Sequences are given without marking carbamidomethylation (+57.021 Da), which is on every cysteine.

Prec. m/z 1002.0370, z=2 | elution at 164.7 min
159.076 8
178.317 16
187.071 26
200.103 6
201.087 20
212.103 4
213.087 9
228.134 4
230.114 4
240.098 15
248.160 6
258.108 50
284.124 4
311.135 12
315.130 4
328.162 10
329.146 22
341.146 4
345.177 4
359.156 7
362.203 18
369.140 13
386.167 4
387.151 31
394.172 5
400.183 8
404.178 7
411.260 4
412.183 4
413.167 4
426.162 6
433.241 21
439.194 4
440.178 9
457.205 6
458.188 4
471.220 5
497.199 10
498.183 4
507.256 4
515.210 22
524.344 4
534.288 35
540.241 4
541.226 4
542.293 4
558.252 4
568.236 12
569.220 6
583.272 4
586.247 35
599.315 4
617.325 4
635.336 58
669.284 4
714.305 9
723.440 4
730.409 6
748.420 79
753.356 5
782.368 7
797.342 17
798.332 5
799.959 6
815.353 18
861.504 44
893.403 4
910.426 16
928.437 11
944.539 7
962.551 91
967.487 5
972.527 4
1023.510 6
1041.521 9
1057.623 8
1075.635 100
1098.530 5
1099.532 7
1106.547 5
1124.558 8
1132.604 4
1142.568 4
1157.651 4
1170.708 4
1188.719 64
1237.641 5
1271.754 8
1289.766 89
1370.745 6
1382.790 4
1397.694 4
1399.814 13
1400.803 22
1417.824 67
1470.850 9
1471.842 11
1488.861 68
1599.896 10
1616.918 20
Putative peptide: DAAEQAQTLLTILTTANTK, probability 99%
Mods: none; Monoisotopic mass: 2002.0582 Da; Bond coverage: 16 of 18; Measured neutral mass: 2002.059 Da; Order not shown by the fragments: D1-A2, T18-K19
Identified fragments: 159.076 a2+; 187.071 b2+; 200.103 int(QA); 201.087 int(AE); 230.114 a3+; 240.098 b3-H2O+; 248.160 y2+; 258.108 b3+; 311.135 int(AEQ-H2O); 328.162 int(QAQ); 329.146 int(AEQ); 345.177 y3-NH3+; 359.156 a4+; 362.203 y3+; 369.140 b4-H2O+; 387.151 b4+; 400.183 int(AAEQ); 433.241 y4+; 457.205 int(EQAQ); 497.199 b5-H2O+; 498.183 b5-NH3+; 515.210 b5+; 534.288 y5+; 558.252 a6+; 568.236 b6-H2O+; 569.220 b6-NH3+; 586.247 b6+; 617.325 y6-H2O+; 635.336 y6+; 714.305 b7+; 730.409 y7-H2O+; 748.420 y7+; 797.342 b8-H2O+; 798.332 b8-NH3+; 799.959 y15-H2O++; 815.353 b8+; 861.504 y8+; 910.426 b9-H2O+; 928.437 b9+; 962.551 y9+; 1023.510 b10-H2O+; 1041.521 b10+; 1057.623 y10-H2O+; 1075.635 y10+; 1124.558 b11-H2O+; 1142.568 b11+; 1170.708 y11-H2O+; 1188.719 y11+; 1237.641 b12-H2O+; 1271.754 y12-H2O+; 1289.766 y12+; 1399.814 y13-H2O+; 1400.803 y13-NH3+; 1417.824 y13+; 1470.850 y14-H2O+; 1471.842 y14-NH3+; 1488.861 y14+; 1599.896 y15-NH3+; 1616.918 y15+

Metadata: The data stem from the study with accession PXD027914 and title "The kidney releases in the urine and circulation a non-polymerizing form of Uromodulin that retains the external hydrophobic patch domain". Conditions of this sample: organism: Homo sapiens; method: Orbitrap Fusion Lumos, trypsin digest, EThcD. The peptides come from proteins digested with trypsin. Fragmentation used: HCD.